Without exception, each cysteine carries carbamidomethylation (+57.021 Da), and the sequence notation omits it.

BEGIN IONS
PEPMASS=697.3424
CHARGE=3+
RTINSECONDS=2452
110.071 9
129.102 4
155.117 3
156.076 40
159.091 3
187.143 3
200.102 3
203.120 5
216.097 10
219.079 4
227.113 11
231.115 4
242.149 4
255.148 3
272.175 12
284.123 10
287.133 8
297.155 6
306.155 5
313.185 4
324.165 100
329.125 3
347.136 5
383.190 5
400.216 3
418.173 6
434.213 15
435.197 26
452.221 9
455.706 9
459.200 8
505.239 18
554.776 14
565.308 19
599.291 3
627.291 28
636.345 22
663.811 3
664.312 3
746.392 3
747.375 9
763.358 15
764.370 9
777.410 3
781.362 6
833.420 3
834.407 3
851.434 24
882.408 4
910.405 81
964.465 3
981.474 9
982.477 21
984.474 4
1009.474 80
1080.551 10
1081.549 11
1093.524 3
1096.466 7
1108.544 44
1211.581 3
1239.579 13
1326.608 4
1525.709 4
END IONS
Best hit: [Acetyl]-MERPAPGEVVMSQAIQPAH (99%)
Chemical formula: C89H144N26O28S2; Theoretical neutral mass: 2089.0085 Da; Error: -1.5 ppm; Matched intensity: 93%; Taxon: Homo sapiens
Peaks accounted for: y(3) = 324.165; b(8) = 910.405; b(9) = 1009.474; b(10) = 1108.544; y(1) = 156.076; b(5) = 627.291; y(4)-17 = 435.197; y(8) = 851.434; y(6) = 636.345; y(9) = 982.477; y(5) = 565.308; b(9)^2+ = 505.239; y(4)-18 = 434.213; b(14)^2+ = 763.358; b(10)^2+ = 554.776; b(11) = 1239.579; y(10) = 1081.549; y(2) = 227.113; SQ internal = 216.097; a(10) = 1080.551; PGE internal = 284.123; b(8)^2+ = 455.706; a(9) = 981.474; y(4) = 452.221; imm. H = 110.071; y(7)-17 = 747.375; SQA internal = 287.133; b(3) = 459.200; QPA internal = 297.155; b(7) = 781.362; MSQA internal = 418.173; MSQ internal = 347.136; PGEV internal = 383.190; y(3)-18 = 306.155; VM-28 internal = 203.120; VM internal = 231.115; QAI internal = 313.185; a(8) = 882.408; b(14) = 1525.709; IQ internal = 242.149; b(12) = 1326.608; MS internal = 219.079; y(9)-18 = 964.465; SQAI internal = 400.216; a(5) = 599.291; a(11) = 1211.581; y(8)-17 = 834.407; MSQ-18 internal = 329.125; b(12)^2+ isotope = 664.312; y(8)-18 = 833.420; QA internal = 200.102; b(12)^2+ = 663.811

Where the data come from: Source organism: Homo sapiens. Dissociation method: HCD.